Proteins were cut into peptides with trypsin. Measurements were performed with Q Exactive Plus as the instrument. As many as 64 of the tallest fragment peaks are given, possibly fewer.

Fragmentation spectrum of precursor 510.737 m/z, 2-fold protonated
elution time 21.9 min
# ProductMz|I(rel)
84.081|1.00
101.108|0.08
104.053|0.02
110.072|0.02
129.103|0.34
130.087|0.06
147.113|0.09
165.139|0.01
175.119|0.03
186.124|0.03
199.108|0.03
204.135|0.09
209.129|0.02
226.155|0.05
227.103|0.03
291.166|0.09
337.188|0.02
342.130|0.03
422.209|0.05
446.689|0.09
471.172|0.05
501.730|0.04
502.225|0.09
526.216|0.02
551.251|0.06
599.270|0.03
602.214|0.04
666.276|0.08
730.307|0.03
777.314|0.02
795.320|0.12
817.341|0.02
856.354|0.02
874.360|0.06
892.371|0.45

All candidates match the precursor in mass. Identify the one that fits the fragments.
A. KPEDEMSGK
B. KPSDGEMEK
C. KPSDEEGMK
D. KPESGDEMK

A = KPEDEMSGK. How many b and y ions does each candidate match? 14 for A, 6 for B, 6 for C and 7 for D.

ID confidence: confident, 99%
Explained peaks: 84.08 (imm K-17), 101.11 (a1), 104.05 (imm M), 129.10 (y1-18), 130.09 (y1-17), 147.11 (y1), 186.12 (y2-18), 204.14 (y2), 209.13 (b2-17), 226.16 (b2), 227.10 (b4-17^2), 291.17 (y3), 337.19 (b3-18), 342.13 (internal-PED), 422.21 (y4), 446.69 (y8^2), 471.17 (internal-PEDE), 501.73 (prec-18^2), 502.23 (prec-17^2), 551.25 (y5), 599.27 (b5), 602.21 (internal-PEDEM), 666.28 (y6), 730.31 (b6), 777.31 (y7-18), 795.32 (y7), 817.34 (b7), 856.35 (b8-18), 874.36 (b8), 892.37 (y8)